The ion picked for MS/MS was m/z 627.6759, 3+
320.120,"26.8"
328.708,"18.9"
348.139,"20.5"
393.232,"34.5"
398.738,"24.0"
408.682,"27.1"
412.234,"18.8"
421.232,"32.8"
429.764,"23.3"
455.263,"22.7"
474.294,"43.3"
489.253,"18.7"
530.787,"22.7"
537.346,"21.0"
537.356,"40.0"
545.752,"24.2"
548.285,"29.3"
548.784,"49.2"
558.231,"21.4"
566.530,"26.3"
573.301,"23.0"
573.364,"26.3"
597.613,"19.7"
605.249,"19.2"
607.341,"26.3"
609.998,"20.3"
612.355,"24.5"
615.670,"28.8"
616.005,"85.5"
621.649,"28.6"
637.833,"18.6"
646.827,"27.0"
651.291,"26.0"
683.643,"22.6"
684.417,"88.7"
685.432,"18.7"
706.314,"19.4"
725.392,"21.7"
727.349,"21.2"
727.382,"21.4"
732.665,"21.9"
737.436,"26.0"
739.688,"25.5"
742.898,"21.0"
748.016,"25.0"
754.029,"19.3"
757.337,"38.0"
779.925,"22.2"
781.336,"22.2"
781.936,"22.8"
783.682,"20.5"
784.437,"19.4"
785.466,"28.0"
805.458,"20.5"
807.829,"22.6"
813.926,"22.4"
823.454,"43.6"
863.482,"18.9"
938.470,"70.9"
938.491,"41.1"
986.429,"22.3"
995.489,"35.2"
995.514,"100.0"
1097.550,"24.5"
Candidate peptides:
#1 IARPVFTTGDSYVIVDK - 99%
Modifications: none
Chemical formula: C86H137N21O26
Error: +0.8 ppm
Backbone bonds with an ion: 9 of 16
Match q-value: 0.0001
Protein match: Gelsolin-like domain-containing protein (NEF87_002567, A0ABY6HV93)
Taxon: Candidatus Lokiarchaeum
Neutral mass: 1880.006 Da
Matched peaks:
474.294 → y4
573.364 → y5
823.454 → y7
412.234 → y7^2
938.491 → y8
995.514 → y9
548.784 → y10^2
537.346 → b5
684.417 → b6
785.466 → b7
393.232 → b7^2
573.301 → b11^2
805.458 → y7-H2O
489.253 → y9-H2O^2

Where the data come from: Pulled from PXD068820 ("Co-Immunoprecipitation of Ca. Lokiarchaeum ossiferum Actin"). Sample origin: Candidatus Lokiarchaeum ossiferum. Sample details: material: formaldehyde-crosslinked cell lysate; treatment: anti-Lokiactin antibody pull-down; extract: immunoprecipitation, on-bead digest. Cleavage enzyme: trypsin. The peptides were measured on timsTOF HT.